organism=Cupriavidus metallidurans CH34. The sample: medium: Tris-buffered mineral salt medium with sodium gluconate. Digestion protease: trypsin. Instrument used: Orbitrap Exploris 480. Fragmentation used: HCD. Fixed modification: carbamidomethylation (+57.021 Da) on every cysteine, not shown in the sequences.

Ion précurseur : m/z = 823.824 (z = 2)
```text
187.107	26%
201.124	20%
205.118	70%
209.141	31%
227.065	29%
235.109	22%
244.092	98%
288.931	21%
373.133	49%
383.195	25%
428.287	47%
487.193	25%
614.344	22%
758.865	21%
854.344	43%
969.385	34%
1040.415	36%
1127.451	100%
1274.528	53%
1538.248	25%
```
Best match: DQEFSADMMGSESGR (prob. 0.90)
Mods: none
Calculated mass: 1645.6348 Da
Share of listed intensity explained: 58%
Bond coverage: 6 of 14
Protein match: Aminopeptidase N (pepN, Q1LQ14)
Species: Cupriavidus metallidurans
Neutral mass: 1645.633 Da
Stretches of unproven order: D1-Q2, M8-R15
Identified fragments: 854.344: y8, 969.385: y9, 1040.415: y10, 1127.451: y11, 1274.528: y12, 244.092: b2, 373.133: b3, 227.065: b2-NH3, 235.109: int. FS